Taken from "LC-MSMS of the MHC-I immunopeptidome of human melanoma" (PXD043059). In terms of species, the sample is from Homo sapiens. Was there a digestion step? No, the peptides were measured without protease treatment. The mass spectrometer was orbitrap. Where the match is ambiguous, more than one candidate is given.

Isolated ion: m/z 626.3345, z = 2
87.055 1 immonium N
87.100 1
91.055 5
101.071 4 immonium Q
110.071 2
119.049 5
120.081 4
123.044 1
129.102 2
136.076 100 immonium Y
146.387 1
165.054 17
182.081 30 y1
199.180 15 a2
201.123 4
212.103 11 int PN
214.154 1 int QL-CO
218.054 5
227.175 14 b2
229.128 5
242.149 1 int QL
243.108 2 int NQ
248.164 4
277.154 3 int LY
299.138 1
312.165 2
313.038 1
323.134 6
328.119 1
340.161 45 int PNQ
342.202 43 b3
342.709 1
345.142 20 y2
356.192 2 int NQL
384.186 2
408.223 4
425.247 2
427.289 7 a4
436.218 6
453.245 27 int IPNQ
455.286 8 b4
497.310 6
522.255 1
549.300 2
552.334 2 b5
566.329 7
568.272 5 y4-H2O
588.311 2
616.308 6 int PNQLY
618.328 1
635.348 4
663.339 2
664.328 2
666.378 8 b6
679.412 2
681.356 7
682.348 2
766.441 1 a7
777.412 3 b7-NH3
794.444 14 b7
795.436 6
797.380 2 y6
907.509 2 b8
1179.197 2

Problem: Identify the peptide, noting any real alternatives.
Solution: ILDIPNQLYY
Est. probability: 99%

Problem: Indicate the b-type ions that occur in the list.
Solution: b2, b3, b4, b5, b6, b7 and b8.

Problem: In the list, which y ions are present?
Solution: y1, y2 and y6.